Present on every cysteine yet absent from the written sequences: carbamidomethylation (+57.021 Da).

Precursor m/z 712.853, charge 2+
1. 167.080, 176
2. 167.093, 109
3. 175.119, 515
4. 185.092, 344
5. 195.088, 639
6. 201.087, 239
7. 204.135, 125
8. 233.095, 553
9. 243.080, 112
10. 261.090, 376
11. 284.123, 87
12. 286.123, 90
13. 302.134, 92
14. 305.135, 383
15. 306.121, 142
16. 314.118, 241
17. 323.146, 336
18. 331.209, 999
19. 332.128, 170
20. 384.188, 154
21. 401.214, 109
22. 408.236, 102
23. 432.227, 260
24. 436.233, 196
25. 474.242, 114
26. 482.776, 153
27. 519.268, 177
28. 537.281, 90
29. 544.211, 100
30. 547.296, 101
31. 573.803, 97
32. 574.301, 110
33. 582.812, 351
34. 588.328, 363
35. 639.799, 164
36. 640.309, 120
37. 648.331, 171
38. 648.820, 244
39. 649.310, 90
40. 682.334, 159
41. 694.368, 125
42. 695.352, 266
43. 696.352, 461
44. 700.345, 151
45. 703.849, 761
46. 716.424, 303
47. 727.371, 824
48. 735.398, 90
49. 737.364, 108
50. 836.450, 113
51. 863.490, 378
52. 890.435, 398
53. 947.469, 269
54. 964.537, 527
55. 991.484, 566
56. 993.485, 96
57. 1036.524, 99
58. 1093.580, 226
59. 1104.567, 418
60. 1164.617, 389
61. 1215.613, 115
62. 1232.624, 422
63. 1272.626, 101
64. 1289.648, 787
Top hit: EMAETFKRPMGK - 99%
Mods: none
Formula: C61H101N17O18S2
Calculated mass: 1423.6952 Da
Backbone bonds with an ion: 10 of 11
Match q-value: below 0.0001
Protein match: Aconitate hydratase (acnA, Q5LR20)
Position in protein: 403-414
Protein's organism: Ruegeria pomeroyi
Residues the ladder does not order: P9-M10
Peak annotations: 204.14 = y2, 233.10 = a2, 243.08 = b2-H2O, 261.09 = b2, 284.12 = int(AET-H2O), 286.12 = int(PMG), 302.13 = int(AET), 314.12 = b3-H2O, 332.13 = b3, 432.23 = y4, 482.78 = y8²⁺, 544.21 = b5-H2O, 547.30 = y9²⁺, 573.80 = y10-H2O²⁺, 574.30 = y10-NH3²⁺, 582.81 = y10²⁺, 588.33 = y5, 639.80 = b11²⁺, 648.33 = y11²⁺, 703.85 = parent-H2O²⁺, 716.42 = y6, 863.49 = y7, 964.54 = y8, 993.49 = b8, 1093.58 = y9, 1164.62 = y10

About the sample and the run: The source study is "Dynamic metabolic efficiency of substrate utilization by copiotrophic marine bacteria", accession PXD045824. The study covers Alteromonas macleodii and Ruegeria pomeroyi DSS-3. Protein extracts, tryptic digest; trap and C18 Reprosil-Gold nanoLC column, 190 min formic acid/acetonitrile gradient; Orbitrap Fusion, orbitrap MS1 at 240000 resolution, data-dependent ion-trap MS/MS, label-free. Conditions of this sample: strain: DSS-3; material: cells; medium: acetate. Protein cleavage by trypsin. Mass spectrometer used: Orbitrap Fusion.